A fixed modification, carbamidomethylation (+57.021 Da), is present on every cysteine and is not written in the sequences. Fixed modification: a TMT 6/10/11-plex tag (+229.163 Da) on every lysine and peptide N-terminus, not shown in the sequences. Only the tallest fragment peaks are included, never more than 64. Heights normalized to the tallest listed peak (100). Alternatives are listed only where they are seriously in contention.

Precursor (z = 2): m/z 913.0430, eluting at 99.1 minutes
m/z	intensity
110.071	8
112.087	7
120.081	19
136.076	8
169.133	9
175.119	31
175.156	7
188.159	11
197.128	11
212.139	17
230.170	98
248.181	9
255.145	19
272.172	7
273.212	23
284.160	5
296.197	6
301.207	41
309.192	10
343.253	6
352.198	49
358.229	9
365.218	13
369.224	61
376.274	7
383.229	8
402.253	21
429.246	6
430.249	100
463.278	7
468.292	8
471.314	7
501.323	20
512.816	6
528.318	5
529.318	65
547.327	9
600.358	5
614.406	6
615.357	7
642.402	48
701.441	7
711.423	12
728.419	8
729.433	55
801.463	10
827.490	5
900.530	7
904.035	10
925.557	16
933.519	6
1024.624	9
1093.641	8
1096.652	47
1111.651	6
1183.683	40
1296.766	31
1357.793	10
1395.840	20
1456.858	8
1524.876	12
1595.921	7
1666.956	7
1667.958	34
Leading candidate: AEVLSPVVSVFVPPR (very high, 99%)
Backbone bonds with an ion: 13 of 14 | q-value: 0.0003 | Residues the ladder does not order: P6-V7
Assigned peaks:
mz,ion
175.119,y1
272.172,y2
369.224,y3
468.292,y4
615.357,y5
801.463,y7
900.530,y8
1096.652,y10
1183.683,y11
1296.766,y12
1395.840,y13
1524.876,y14
301.207,b1
430.249,b2
529.318,b3
642.402,b4
729.433,b5
925.557,b7
1024.624,b8
1111.651,b9
1357.793,b11
1456.858,b12
255.145,y2-NH3
352.198,y3-NH3
711.423,b5-H2O
1093.641,b9-H2O
273.212,a1
402.253,a2
501.323,a3
614.406,a4
701.441,a5
904.035,precursor-H2O^2+
169.133,PV-CO internal
197.128,PV internal
284.160,SPV internal
296.197,PVV internal
383.229,SPVV internal
112.087,imm. R-NH3
120.081,imm. F
230.170,cleaved tag

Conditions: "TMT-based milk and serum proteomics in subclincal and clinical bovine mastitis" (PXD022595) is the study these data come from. The analysed material came from Bos taurus. Sample details: material: serum. Protease for the digest: trypsin. MS instrument: Q Exactive.